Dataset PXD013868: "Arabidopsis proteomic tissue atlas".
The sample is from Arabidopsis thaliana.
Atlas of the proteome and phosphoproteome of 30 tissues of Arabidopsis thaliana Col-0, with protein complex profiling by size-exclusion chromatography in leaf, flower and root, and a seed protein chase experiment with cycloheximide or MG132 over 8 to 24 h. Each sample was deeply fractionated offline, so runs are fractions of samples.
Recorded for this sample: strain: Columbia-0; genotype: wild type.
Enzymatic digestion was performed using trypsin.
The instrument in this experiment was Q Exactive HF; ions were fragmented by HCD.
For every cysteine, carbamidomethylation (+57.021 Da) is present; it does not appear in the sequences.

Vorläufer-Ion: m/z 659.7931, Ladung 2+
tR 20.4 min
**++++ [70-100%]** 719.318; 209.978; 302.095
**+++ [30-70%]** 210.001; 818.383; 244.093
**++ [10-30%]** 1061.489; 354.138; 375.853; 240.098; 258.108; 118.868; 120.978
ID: EQNEVAEENEK
Probability: 0.90
Mods: none
Molecular formula: C52H83N15O25
Theoretical neutral mass: 1317.5685 Da
Precursor error: +2.4 ppm
Bonds covered: 3 of 10
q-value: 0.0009
Observed mass: 1317.572 Da
Explained peaks: 240.098: b2-H2O, 244.093: int(NE), 258.108: b2, 354.138: b3-H2O, 719.318: y6, 818.383: y7, 1061.489: y9